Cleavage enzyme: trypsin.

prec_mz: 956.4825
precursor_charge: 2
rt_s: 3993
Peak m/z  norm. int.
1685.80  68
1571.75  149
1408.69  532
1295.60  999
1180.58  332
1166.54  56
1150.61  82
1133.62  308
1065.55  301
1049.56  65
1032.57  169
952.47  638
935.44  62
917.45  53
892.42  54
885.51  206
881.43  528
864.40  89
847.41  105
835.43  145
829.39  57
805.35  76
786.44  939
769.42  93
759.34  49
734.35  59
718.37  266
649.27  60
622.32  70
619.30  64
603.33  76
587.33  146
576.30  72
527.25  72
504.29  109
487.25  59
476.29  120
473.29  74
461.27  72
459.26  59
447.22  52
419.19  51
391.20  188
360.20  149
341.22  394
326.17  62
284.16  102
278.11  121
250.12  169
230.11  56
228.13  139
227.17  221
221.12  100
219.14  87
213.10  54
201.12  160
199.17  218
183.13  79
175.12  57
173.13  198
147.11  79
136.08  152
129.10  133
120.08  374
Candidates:
  ILNYIDDLAYMNIGAGR 0.99
Calculated mass: 1910.9560 Da
Precursor mass error: -2.9 ppm
Matched intensity: 53%
Cleavages seen: 13 of 16
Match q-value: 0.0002
Specificity: one end was not made by the enzyme
Residues whose order the peaks leave open: G14-G16
Assigned peaks: 175.12 (y1), 360.20 (y4), 473.29 (y5), 587.33 (y6), 718.37 (y7), 881.43 (y8), 952.47 (y9), 1065.55 (y10), 1180.58 (y11), 1295.60 (y12), 1408.69 (y13), 1571.75 (y14), 1685.80 (y15), 341.22 (b3), 504.29 (b4), 847.41 (b7), 864.40 (y8-NH3), 935.44 (y9-NH3), 487.25 (b4-NH3), 476.29 (a4), 250.12 (int(NY-CO)), 278.11 (int(NY)), 391.20 (int(LNY)), 136.08 (Y immonium)